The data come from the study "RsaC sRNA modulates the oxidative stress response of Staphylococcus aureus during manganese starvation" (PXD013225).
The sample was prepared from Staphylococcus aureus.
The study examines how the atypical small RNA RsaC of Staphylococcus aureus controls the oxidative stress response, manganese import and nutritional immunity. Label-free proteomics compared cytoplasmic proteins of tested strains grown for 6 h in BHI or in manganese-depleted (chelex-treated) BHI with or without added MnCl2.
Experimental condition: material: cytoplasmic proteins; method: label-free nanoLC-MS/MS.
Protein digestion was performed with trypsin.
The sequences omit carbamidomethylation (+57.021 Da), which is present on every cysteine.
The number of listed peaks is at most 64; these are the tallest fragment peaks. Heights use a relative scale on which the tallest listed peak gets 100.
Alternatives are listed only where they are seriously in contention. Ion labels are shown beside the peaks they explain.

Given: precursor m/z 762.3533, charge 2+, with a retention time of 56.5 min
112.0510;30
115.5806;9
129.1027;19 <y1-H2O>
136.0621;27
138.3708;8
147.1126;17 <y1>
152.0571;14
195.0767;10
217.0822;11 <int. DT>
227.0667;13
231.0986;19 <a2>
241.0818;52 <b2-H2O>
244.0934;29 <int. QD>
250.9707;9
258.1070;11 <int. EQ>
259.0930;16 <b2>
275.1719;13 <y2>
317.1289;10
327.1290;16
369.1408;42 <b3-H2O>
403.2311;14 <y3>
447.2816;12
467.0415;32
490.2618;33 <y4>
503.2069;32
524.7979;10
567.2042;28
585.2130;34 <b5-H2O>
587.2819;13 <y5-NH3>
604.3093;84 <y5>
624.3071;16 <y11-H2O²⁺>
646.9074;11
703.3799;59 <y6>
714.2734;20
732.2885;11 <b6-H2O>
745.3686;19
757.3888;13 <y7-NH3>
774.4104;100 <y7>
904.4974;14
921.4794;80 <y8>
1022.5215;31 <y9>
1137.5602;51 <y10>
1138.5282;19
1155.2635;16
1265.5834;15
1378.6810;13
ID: EEQDTFAVNSQQK
Probability: 0.99
Mods: none
Chemical formula: C63H98N18O26
Matched intensity: 66%
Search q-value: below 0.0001
Precursor neutral mass: 1522.692 Da
Stretches of unproven order: none